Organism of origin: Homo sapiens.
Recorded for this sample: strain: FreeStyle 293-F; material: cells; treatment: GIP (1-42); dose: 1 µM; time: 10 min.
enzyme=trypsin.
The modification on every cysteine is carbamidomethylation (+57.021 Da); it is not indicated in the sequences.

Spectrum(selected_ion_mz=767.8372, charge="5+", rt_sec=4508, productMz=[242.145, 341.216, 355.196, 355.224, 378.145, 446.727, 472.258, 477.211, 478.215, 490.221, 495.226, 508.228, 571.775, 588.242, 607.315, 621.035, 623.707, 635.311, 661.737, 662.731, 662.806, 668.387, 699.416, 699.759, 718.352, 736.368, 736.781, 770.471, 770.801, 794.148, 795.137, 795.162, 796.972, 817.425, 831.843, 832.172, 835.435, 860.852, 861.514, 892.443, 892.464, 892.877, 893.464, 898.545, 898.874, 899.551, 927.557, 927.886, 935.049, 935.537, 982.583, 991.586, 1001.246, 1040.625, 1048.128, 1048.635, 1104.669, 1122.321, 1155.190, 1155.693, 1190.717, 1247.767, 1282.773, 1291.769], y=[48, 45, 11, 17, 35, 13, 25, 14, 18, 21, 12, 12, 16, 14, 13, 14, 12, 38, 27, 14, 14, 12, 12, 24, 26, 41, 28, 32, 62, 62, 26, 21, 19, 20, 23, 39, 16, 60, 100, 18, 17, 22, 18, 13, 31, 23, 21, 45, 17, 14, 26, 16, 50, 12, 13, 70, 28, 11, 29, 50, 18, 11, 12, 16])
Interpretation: LQVMYTVGYSLSLATLLLALLILSLFRRLHCTR
Confidence in the match: 0.99
Modified residues: only the fixed ones | Molecular formula: C177H296N46O44S2 | Bonds covered: 18 of 32 | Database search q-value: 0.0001 | Protein: Gastric inhibitory polypeptide receptor (GIPR, P48546) | Protein positions: 137-169 | Taxon: Homo sapiens | Precursor neutral mass: 3834.150 Da
Fragment matches: 770.801 (y19+++ isotope); 794.148 (y20+++); 860.852 (y22+++); 1155.693 (y19++ isotope); 242.145 (b2); 927.886 (y24+++ isotope); 341.216 (b3); 736.368 (b6); 832.172 (y21+++ isotope); 635.311 (b5); 770.471 (y19+++); 898.874 (y23+++ isotope); 1155.190 (y19++); 736.781 (y18+++); 1104.669 (y18++); 982.583 (y16-H2O++); 718.352 (b6-H2O); 472.258 (b4); 831.843 (y21+++); 899.551 (y14++); 927.557 (y24+++); 817.425 (b7-H2O); 893.464 (b8 isotope); 1190.717 (y20++); 935.049 (y15++); 892.464 (b8); 991.586 (y16++); 835.435 (b7); 1048.128 (y17++); 898.545 (y23+++); 495.226 (int(VMYT)); 623.707 (y15+++)